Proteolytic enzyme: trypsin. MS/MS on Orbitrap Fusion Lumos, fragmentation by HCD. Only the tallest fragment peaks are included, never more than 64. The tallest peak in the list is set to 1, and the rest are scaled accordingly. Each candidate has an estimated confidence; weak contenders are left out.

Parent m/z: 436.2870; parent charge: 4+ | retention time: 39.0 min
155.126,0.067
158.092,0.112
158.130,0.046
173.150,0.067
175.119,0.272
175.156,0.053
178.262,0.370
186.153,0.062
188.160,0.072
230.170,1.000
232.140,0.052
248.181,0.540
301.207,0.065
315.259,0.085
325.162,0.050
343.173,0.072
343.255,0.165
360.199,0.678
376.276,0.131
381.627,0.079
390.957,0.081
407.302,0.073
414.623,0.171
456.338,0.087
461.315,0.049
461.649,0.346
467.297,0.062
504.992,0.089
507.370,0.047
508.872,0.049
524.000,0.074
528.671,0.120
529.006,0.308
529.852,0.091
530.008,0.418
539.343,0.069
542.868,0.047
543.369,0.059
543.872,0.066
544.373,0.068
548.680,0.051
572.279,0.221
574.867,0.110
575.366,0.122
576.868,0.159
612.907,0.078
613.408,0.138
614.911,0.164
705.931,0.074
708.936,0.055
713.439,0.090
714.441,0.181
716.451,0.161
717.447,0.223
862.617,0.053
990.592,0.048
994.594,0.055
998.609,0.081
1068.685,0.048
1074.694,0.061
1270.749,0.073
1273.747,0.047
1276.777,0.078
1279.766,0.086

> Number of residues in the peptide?
9 residues long.

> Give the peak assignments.
y1 +R (175.119); y2 +G (232.140); y3 +Q (360.199); y5 +PD (572.279); y8^3+ +LK(+229.16)K(+229.16) (467.297); b1 +(+229.16)-L (343.255); b2 +L (456.338); b3^2+ +K(+229.16) (407.302); b4^3+ +K(+229.16) (390.957); b6^3+ +PD (461.649); y1-NH3 (158.092); y3-NH3 (343.173); a1 (315.259); intact tag (230.170)

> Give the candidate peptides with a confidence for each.
(+229.16)-LLK(+229.16)K(+229.16)PDQGR
Posterior probability: 99%
Next best: n/a

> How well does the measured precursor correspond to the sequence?
The error is +0.4 ppm relative to the theoretical m/z of 436.2868.

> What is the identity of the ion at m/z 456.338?
The peak at m/z 456.338 is the ion b2, which here means the first 2 residues (LL), charge 1+.

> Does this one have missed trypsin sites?
Yes, 1: after K3.

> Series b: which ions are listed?
b1, b2, b3, b4 and b6.